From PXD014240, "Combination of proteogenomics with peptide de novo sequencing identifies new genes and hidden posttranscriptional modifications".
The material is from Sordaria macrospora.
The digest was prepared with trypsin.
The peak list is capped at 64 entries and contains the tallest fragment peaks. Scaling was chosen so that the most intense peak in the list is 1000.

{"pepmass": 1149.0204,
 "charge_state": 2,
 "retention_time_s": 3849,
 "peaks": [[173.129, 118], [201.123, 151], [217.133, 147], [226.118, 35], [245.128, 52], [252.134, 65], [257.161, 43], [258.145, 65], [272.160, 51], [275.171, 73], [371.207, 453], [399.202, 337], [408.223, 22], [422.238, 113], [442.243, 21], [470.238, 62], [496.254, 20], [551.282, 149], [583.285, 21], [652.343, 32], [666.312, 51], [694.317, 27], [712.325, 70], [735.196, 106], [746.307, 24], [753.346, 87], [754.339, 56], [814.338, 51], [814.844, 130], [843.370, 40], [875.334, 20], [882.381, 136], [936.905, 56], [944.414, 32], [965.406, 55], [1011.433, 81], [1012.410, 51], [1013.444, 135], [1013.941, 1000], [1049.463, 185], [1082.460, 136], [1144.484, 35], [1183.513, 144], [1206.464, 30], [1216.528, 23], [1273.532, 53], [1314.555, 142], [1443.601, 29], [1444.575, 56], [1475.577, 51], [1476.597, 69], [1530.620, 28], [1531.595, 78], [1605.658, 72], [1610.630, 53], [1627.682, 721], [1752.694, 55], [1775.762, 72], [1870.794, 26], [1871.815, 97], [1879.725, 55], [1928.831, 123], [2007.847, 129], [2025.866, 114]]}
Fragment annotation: 275.17 is y2 | 422.24 is y3 | 551.28 is y4 | 666.31 is y5 | 753.35 is y6 | 882.38 is y7 | 1011.43 is y8 | 1082.46 is y9 | 1183.51 is y10 | 1314.56 is y11 | 1443.60 is y12 | 1530.62 is y13 | 1627.68 is y14 | 814.34 is y14^2 | 1871.82 is y16 | 1928.83 is y17 | 2025.87 is y18 | 1013.44 is y18^2 | 201.12 is b2 | 272.16 is b3 | 257.16 is y2-H2O | 258.15 is y2-NH3 | 1610.63 is y14-NH3 | 2007.85 is y18-H2O | 408.22 is b5-H2O | 652.34 is b7-H2O | 173.13 is a2 | 217.13 is int. PF-CO | 226.12 is int. APG | 245.13 is int. PF | 252.13 is int. PGP | 399.20 is int. PGPF | 496.25 is int. PGPFP | 583.29 is int. PGPFPS
ID: SIAPGPFPSEMTAEESDEFQK
Probability: 99%
Close rivals: n/a
Calculated mass: 2296.0205 Da; Intensity explained: 55%; Cleavages seen: 17 of 20; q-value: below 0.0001; Organism: Sordaria macrospora; Residues whose order the peaks leave open: S1-I2, P6-F7, Q20-K21